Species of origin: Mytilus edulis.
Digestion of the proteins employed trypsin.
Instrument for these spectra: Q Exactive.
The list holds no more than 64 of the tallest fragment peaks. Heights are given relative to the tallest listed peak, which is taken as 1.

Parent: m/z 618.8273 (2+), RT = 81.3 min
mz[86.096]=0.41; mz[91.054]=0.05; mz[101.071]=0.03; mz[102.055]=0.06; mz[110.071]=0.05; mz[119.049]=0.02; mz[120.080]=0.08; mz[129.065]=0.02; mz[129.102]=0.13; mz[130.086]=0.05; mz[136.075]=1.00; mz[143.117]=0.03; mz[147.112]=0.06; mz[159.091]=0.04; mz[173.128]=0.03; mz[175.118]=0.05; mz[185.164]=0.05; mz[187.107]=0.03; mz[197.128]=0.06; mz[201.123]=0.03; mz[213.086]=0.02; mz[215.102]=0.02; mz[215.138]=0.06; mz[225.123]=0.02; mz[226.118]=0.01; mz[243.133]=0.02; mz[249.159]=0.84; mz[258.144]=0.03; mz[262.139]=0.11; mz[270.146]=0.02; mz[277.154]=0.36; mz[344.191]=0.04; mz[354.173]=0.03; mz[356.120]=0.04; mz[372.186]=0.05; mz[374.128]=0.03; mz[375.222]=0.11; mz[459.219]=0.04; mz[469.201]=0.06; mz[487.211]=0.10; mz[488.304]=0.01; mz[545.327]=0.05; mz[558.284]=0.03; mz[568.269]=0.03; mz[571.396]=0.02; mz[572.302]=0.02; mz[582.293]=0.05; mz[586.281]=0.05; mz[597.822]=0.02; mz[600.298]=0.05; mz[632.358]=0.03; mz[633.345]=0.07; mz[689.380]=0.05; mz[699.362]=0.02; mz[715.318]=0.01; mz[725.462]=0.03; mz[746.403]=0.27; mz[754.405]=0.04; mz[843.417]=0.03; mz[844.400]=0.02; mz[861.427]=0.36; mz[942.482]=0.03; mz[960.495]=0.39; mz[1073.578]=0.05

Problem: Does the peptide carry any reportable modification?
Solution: Negative.

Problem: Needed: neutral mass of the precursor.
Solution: With 1.00728 as the proton mass, (m/z − 1.00728) × 2 = 1235.640 Da.

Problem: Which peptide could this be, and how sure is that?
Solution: YLVDGGSGLIDK
Confidence in the match: almost certain

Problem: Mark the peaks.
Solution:
136.075 → Imm-Y
249.159 → a2+
86.096 → Imm-L/I
960.495 → y10+
861.427 → y9+
277.154 → b2+
746.403 → y8+
129.102 → y1-H2O+
375.222 → y3+
262.139 → y2+
147.112 → y1+
689.380 → y7+
1073.578 → y11+
545.327 → y5+
130.086 → y1-NH3+
632.358 → y6+
942.482 → y10-H2O+
843.417 → y9-H2O+
187.107 → internal VD-CO
258.144 → internal SGL
215.102 → internal VD
844.400 → y9-NH3+
488.304 → y4+

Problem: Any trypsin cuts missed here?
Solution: No site was missed.

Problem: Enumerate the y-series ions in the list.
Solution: y1, y2, y3, y4, y5, y6, y7, y8, y9, y10 and y11.

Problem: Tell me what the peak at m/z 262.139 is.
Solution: At m/z 262.139: y2+, corresponding to the last 2 residues (DK), charge 1+.